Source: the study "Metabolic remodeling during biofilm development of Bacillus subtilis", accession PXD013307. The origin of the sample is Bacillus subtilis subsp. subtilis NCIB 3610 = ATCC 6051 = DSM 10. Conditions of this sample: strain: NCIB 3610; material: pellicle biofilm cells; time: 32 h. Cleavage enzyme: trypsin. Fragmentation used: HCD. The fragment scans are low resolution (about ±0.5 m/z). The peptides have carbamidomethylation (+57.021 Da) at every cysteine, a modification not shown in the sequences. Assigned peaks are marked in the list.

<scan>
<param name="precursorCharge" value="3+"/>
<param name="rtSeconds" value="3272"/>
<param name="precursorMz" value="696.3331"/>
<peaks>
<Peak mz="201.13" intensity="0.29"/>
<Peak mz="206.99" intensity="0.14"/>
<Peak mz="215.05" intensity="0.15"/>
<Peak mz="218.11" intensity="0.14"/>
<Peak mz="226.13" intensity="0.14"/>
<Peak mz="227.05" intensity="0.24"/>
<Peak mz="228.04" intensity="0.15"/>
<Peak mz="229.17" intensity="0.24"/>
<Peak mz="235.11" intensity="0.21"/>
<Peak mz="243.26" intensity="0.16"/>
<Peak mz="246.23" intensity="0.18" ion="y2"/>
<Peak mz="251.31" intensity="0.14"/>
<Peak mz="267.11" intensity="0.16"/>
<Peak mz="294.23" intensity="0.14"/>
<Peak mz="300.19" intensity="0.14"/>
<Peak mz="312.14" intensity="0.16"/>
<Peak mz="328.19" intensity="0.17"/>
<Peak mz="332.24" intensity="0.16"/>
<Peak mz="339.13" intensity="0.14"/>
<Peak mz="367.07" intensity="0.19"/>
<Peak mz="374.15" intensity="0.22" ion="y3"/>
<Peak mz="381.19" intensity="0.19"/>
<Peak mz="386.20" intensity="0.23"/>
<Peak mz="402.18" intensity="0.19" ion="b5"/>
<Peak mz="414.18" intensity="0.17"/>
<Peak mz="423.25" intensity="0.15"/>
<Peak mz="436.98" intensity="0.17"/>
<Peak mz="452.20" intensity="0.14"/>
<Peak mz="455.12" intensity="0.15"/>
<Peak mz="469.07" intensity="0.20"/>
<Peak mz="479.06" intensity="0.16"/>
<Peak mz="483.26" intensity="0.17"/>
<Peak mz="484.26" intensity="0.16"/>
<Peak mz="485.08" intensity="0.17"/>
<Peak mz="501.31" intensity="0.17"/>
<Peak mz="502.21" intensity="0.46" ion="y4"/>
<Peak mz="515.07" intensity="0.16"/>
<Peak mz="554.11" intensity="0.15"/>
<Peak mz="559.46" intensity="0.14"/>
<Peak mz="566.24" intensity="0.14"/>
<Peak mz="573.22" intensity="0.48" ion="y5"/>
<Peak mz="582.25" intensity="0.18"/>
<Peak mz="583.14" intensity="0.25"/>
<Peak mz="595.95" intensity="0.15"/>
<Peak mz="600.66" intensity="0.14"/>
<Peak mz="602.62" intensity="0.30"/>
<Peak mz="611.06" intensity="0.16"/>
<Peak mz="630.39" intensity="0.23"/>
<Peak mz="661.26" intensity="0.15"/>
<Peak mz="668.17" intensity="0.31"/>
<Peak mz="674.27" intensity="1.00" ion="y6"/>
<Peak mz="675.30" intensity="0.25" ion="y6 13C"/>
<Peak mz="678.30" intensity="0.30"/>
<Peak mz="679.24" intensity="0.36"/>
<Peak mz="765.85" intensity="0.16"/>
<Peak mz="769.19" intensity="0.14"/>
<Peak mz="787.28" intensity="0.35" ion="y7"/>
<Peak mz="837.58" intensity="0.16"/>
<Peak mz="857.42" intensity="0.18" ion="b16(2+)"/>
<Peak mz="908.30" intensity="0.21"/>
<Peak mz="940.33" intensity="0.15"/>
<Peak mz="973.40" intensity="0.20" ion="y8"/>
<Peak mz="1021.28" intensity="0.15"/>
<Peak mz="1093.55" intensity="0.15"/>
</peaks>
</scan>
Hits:
1. GTGSVSFFSEDWLTAQQAR - 90%
Mods: none | Formula: C92H135N25O31 | Intensity explained: 27% | Organism: Bacillus subtilis | Residues the ladder does not order: G1-V5, S6-D11, A18-R19